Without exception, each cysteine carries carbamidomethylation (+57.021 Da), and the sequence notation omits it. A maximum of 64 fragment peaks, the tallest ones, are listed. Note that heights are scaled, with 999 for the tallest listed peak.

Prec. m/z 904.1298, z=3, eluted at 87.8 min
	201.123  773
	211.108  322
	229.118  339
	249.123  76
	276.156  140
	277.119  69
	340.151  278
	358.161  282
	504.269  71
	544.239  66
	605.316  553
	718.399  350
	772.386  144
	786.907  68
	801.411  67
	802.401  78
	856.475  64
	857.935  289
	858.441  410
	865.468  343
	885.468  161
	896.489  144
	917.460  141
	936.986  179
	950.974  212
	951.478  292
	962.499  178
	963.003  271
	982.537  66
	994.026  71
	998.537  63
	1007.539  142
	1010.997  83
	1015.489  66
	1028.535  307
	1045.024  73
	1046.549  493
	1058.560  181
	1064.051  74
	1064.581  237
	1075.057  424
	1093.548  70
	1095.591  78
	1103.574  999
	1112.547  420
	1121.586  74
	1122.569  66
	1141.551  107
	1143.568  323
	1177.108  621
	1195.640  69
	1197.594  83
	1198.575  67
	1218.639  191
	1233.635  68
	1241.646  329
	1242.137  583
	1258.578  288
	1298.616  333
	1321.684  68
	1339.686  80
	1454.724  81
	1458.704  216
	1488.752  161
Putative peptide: EVEFGGPAPRVLSLDDYFITEVEK
Estimated confidence: almost certain, 99%
Mods: none
Monoisotopic mass: 2709.3538 Da
Precursor error: +5.1 ppm
Share of listed intensity explained: 65%
From protein: YLP motif-containing protein 1 (YLPM1, P49750)
Location: 1858-1881
Organism: Homo sapiens
Observed mass: 2709.368 Da
Annotation: 201.123 a2; 211.108 b2-H2O; 229.118 b2; 249.123 internal EF-CO; 276.156 y2; 277.119 internal EF; 340.151 b3-H2O; 358.161 b3; 504.269 y4; 544.239 b5-H2O; 605.316 y5; 718.399 y6; 865.468 y7; 962.499 y16(2+); 963.003 y16(2+) iso1; 1028.535 y8; 1045.024 b19-NH3(2+); 1046.549 y18(2+); 1075.057 y19(2+); 1103.574 y20(2+); 1121.586 b11-H2O; 1122.569 b11-NH3; 1143.568 y9; 1177.108 y21(2+); 1241.646 y22(2+); 1242.137 y22(2+) iso1; 1258.578 y10; 1321.684 b13-H2O; 1339.686 b13; 1458.704 y12

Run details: Derived from Homo sapiens. Conditions of this sample: strain: U2OS; treatment: untreated; time: 0 h; extract: His10-SUMO-2 conjugate purification (denaturing). Proteins were cut into peptides with trypsin. The fragments were produced by HCD.